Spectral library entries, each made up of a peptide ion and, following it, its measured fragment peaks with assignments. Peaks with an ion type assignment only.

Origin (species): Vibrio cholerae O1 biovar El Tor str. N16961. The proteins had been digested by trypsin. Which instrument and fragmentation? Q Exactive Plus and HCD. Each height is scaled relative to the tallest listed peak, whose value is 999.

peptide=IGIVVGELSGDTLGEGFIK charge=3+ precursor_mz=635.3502
1123.5612 : 127 = y11+
1036.5223 : 294 = y10+
864.4847 : 101 = y8+
763.4373 : 132 = y7+
668.3960 : 120 = b7+
650.3484 : 999 = y6+
464.2818 : 115 = y4+
284.1960 : 140 = b3+
270.1806 : 96 = int(GIV)
260.1960 : 167 = y2+
201.1223 : 108 = int(LS)
147.1124 : 135 = y1+
129.1017 : 279 = y1-H2O+
120.0801 : 782 = imm. F
102.0546 : 77 = imm. E
Est. probability: 0.99

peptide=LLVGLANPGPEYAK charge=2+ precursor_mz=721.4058
1215.6335 : 190 = y12+
1116.5653 : 370 = y11+
1059.5438 : 75 = y10+
946.4594 : 323 = y9+
875.4233 : 246 = y8+
858.3998 : 47 = y8-NH3+
761.3800 : 999 = y7+
743.3693 : 57 = y7-H2O+
664.3232 : 109 = y6+
615.2742 : 70 = int(PGPEYA)
607.3069 : 134 = y5+
544.2379 : 56 = int(PGPEY)
383.2639 : 105 = b4+
381.2119 : 45 = y3+
381.1764 : 46 = int(PGPE)
355.2697 : 64 = a4+
341.2174 : 41 = int(VGLA)
270.1803 : 145 = int(LVG)
242.1491 : 38 = int(GLA)
227.1746 : 518 = b2+
218.1493 : 46 = y2+
213.1591 : 33 = int(LV)
199.1799 : 445 = a2+
185.1641 : 41 = int(LV-CO)
171.1120 : 37 = int(GL)
147.1124 : 61 = y1+
136.0753 : 58 = imm. Y
130.0861 : 34 = y1-NH3+
129.1019 : 64 = y1-H2O+
Est. probability: 0.99

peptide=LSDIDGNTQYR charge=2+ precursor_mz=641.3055
1168.5170 : 280 = y10+
1150.5062 : 52 = y10-H2O+
1081.4858 : 375 = y9+
1064.4630 : 31 = y9-NH3+
1063.4725 : 18 = y9-H2O+
966.4590 : 269 = y8+
949.4322 : 19 = y8-NH3+
853.3752 : 999 = y7+
836.3495 : 76 = y7-NH3+
835.3643 : 49 = y7-H2O+
738.3491 : 657 = y6+
721.3214 : 47 = y6-NH3+
720.3395 : 20 = y6-H2O+
681.3282 : 75 = y5+
664.3010 : 16 = y5-NH3+
567.2866 : 105 = y4+
466.2401 : 55 = y3+
431.1726 : 42 = int(SDID)
344.1440 : 28 = int(DID)
338.1800 : 64 = y2+
316.1486 : 376 = b3+
298.1381 : 244 = b3-H2O+
288.1535 : 19 = a3+
229.1171 : 65 = int(DI)
203.0651 : 41 = int(SD)
201.1223 : 355 = b2+
183.1118 : 63 = b2-H2O+
175.1181 : 77 = y1+
173.1276 : 172 = a2+
136.0750 : 21 = imm. Y
Est. probability: 0.99